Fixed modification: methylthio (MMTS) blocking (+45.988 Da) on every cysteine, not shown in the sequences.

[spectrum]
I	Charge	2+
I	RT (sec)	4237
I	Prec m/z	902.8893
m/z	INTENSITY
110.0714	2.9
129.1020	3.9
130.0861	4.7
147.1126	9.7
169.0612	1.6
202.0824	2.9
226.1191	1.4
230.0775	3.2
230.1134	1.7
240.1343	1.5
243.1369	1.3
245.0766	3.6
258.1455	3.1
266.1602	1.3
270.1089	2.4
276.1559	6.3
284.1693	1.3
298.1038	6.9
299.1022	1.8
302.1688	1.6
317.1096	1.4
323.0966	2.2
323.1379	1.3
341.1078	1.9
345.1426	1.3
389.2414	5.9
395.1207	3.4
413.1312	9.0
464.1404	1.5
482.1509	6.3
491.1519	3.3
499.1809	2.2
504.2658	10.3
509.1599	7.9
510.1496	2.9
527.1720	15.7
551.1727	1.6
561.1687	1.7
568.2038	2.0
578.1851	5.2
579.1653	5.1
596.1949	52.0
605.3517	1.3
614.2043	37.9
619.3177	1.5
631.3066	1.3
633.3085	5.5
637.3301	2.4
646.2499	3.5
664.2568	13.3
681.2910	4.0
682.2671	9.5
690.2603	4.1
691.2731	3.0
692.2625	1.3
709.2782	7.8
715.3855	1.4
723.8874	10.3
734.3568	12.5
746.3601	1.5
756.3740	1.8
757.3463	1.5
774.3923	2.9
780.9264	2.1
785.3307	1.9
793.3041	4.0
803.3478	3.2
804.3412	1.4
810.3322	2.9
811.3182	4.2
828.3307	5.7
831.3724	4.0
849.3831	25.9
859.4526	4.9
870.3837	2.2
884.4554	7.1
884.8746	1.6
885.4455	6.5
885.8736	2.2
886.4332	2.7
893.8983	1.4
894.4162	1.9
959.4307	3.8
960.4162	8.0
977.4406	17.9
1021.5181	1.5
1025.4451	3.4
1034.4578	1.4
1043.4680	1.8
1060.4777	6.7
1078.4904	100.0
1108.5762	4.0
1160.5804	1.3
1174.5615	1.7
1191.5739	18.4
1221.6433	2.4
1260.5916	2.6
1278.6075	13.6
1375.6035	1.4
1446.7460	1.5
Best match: [-17.0265]-QGEDNSITQDTEDLEK (99%)
Mods: cyclisation to pyroglutamate on the N-terminus | Formula: C72H113N19O35 | Theoretical neutral mass: 1803.7646 Da | Mass error: -0.3 ppm | Explained intensity: 72% | Bonds covered: 14 of 15 | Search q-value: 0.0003 | Protein match: Protein LYRIC (Mtdh, Q9Z1W6) | Observed mass: 1803.764 Da | Order not shown by the fragments: Q1-G2
Identified fragments: 129.10 y1-H2O+, 130.09 y1-NH3+, 147.11 y1+, 169.06 b2+, 202.08 int NS, 230.08 int DN, 230.11 int TQ, 245.08 int ED, 258.15 y2-H2O+, 270.11 a3+, 276.16 y2+, 298.10 b3+, 302.17 int SIT, 317.11 int DNS, 345.14 int TQD, 389.24 y3+, 395.12 b4-H2O+, 413.13 b4+, 499.18 a5+, 504.27 y4+, 509.16 b5-H2O+, 510.15 b5-NH3+, 527.17 b5+, 596.19 b6-H2O+, 614.20 b6+, 633.31 y5+, 709.28 b7-H2O+, 734.36 y6+, 810.33 b8-H2O+, 811.32 b8-NH3+, 828.33 b8+, 831.37 y7-H2O+, 849.38 y7+, 959.43 y8-H2O+, 960.42 y8-NH3+, 977.44 y8+, 1060.48 y9-H2O+, 1078.49 y9+, 1191.57 y10+, 1260.59 y11-H2O+, 1278.61 y11+

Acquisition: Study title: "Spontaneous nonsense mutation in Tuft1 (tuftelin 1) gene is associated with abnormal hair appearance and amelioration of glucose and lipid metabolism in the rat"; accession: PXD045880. The biological source of the sample is Rattus norvegicus. The study asks how a spontaneous nonsense mutation in the Tuft1 gene, found in the BXH6 recombinant inbred rat strain, affects glucose and lipid metabolism. Liver proteomes of four wild-type and four Tuft1 mutant BXH6 rats were compared by label-free DDA proteomics. Liver powder solubilised in 1% SDS, reduced with TCEP, alkylated with MMTS, SP4 cleanup, Lys-C/trypsin digestion, C18 desalting; 50 cm C18 nanoLC, 120 min gradient, Orbitrap Exploris 480 DDA with FAIMS (-40/-60 V). Experimental condition: strain: BXH6 recombinant inbred; material: liver; genotype: wild type. Digestion was done with trypsin. Instrument: Orbitrap Exploris 480 (fragmentation by HCD).